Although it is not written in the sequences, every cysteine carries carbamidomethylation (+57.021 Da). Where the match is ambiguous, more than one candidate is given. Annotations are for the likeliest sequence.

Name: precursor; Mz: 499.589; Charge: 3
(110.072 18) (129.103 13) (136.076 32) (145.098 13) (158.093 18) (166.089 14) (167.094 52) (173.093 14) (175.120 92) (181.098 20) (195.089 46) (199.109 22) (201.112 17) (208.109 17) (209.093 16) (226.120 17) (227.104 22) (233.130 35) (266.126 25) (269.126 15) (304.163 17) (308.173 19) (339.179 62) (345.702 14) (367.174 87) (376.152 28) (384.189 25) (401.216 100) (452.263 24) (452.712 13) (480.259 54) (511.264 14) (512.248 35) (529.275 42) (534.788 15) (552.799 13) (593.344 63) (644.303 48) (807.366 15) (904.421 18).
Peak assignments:
mz,ion
175.120,y1+
304.163,y2+
401.216,y3+
201.112,y3++
529.275,y4+
644.303,y5+
807.366,y6+
904.421,y7+
452.712,y7++
173.093,b2+
367.174,b4+
480.259,b5+
593.344,b6+
345.702,b7++
158.093,y1-NH3+
384.189,y3-NH3+
511.264,y4-H2O+
512.248,y4-NH3+
145.098,a2+
339.179,a4+
452.263,a5+
167.094,internal GH-CO
195.089,internal GH
199.109,internal PE-CO
209.093,internal PE-H2O
226.120,internal QP
227.104,internal PE
266.126,internal AGH
308.173,internal GHI
376.152,internal PYD
110.072,imm(H)
136.076,imm(Y)
Match: TAGHILPYDQPER
How sure: 0.99
Mods: none | Calculated mass: 1495.7419 Da | Share of listed intensity explained: 88% | Cleavages seen: 10 of 12 | From protein: Vitellogenic carboxypeptidase-like protein (MGAL_10B061848, A0A8B6DLG6) | Species: Mytilus galloprovincialis | Stretches of unproven order: T1-A2, G3-H4

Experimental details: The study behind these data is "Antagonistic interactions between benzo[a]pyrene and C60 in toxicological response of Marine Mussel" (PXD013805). The analysed material came from Mytilus galloprovincialis. Sample details: material: digestive gland. Proteolysis was carried out with trypsin. Instrument for these spectra: LTQ Orbitrap Velos.